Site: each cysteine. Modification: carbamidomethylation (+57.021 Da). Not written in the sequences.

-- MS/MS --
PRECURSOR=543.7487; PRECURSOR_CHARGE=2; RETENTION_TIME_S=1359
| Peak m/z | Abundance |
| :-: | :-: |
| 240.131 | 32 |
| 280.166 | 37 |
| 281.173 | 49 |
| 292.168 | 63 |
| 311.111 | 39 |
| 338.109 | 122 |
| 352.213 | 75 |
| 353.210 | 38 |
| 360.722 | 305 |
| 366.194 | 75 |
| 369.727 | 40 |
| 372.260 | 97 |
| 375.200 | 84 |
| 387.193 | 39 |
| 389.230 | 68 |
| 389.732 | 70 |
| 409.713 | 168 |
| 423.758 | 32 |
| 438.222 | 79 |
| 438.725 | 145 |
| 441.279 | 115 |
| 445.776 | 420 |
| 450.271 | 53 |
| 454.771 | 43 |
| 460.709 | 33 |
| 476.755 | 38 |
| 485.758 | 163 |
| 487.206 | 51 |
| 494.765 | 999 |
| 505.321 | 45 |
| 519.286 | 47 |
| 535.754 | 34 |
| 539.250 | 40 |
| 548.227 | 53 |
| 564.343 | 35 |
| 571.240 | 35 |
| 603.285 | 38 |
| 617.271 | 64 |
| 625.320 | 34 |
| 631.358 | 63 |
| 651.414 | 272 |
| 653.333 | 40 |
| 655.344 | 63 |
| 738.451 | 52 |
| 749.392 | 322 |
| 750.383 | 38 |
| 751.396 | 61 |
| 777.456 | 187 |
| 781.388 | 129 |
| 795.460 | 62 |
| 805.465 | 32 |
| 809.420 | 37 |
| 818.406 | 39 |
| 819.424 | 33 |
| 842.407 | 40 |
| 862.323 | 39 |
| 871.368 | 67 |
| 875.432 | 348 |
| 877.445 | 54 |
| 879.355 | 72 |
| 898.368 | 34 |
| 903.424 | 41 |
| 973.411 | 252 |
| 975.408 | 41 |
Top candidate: IGS[+79.9663]PLS[+79.9663]PKK [99%]
Mods: phosphorylation on S3 and phosphorylation on S6 | Formula: C42H77N11O18P2 | Theoretical neutral mass: 1085.4923 Da | Cleavages seen: 4 of 8 | Protein: La-related protein 1B (LARP1B, Q659C4) | Protein positions: 338-346 | Species: Homo sapiens | Precursor neutral mass: 1085.483 Da | Residues whose order the peaks leave open: G2-S3, P4-L5, P7-K9
Fragment annotation: 494.765 is parent-H3PO4++, 875.432 is y8-H3PO4, 749.392 is y6, 651.414 is y6-H3PO4, 973.411 is y8, 409.713 is y7-H3PO4++, 338.109 is b3, 441.279 is y4-H3PO4, 372.260 is y3, 375.200 is y6++, 438.222 is y8-H3PO4++, 366.194 is y6-H2O++, 617.271 is b6-H3PO4, 450.271 is b5-H3PO4, 487.206 is y8++, 539.250 is y4, 842.407 is b8-H3PO4, 818.406 is y7-H3PO4, 603.285 is PLS[+79.9663]PK internal, 898.368 is y7-H2O, 240.131 is b3-H3PO4

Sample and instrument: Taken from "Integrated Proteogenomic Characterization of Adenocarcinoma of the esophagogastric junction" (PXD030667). The sample originates from Homo sapiens. Digestion of the proteins employed trypsin. Recorded on autoflex.